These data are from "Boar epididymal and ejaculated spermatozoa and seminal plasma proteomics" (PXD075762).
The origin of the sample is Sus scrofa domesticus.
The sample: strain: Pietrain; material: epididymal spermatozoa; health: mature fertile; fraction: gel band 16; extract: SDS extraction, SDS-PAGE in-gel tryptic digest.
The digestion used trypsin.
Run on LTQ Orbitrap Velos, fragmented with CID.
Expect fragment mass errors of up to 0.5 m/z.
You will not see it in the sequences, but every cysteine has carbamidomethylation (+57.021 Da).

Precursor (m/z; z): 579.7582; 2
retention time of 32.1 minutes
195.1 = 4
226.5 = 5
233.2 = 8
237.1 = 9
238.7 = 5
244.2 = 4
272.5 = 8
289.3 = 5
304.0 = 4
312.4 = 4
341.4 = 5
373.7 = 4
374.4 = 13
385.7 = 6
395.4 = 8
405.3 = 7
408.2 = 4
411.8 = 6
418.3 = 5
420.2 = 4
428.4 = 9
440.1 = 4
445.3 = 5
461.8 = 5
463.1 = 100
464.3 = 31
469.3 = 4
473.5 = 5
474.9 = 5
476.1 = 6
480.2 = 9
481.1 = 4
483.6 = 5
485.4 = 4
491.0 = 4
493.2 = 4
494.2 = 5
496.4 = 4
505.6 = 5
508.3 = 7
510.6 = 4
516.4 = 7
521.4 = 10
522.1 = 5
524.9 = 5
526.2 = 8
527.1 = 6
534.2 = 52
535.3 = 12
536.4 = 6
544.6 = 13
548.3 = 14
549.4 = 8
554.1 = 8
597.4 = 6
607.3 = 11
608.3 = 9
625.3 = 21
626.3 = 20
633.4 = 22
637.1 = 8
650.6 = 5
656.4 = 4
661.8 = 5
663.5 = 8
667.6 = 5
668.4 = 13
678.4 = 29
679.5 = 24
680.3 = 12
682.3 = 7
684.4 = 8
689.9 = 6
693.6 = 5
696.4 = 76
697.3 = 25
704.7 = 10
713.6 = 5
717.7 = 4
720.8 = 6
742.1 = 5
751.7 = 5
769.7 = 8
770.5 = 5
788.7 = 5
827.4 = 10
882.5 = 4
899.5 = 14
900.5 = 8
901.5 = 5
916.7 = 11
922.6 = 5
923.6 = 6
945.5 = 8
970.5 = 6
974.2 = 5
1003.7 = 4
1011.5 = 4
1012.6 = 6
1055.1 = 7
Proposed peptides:
* GQGPGEVAPEM(ox)A [strong, 85%]
* another sequence or form [very weak, 15%]
Modified residues: oxidation on M11
Monoisotopic mass: 1157.5023 Da
Error: -0.4 ppm
Matched intensity: 42%
Neutral mass: 1157.502 Da
Termini: one end was not made by the enzyme
Matched peaks: 237.1: y(2), 463.1: y(4), 534.2: y(5), 633.4: y(6), 526.2: b(6), 625.3: b(7), 696.4: b(8), 508.3: b(6)-H2O, 607.3: b(7)-H2O, 678.4: b(8)-H2O, 668.4: a(8), 464.3: y(4) iso1, 535.3: y(5) iso1, 697.3: b(8) iso1